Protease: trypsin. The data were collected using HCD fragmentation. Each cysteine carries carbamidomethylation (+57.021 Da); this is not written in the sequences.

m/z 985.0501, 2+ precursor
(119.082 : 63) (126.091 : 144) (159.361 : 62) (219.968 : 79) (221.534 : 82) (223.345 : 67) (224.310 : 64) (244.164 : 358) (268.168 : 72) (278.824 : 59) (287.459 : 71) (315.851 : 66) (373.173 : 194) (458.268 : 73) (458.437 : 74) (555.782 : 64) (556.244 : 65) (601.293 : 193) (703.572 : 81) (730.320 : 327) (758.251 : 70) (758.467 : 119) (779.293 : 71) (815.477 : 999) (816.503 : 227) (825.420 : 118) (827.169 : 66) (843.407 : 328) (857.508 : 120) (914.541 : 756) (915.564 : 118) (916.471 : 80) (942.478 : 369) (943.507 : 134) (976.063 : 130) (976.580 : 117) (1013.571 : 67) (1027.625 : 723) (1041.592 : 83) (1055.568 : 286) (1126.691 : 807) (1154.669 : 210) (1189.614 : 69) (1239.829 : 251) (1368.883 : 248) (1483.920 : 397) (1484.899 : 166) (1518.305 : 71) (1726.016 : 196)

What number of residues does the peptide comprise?
Number of residues: 18.

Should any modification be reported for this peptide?
Yes. The peptide carries the following: acetylation on the N-terminus.

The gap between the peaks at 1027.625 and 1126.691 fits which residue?
The spacing of 99.066 matches valine (V), whose residue mass is 99.068.

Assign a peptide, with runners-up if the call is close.
(ac)-KSDIDEIVLVGGSTRIPK (98%)

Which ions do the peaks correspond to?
{"y2+": 244.164, "y7+": 758.467, "y8+": 815.477, "y9+": 914.541, "y10+": 1027.625, "y11+": 1126.691, "b3+": 373.173, "b5+": 601.293, "b6+": 730.320, "b7+": 843.407, "b8+": 942.478, "b9+": 1055.568, "p-H2O++": 976.063}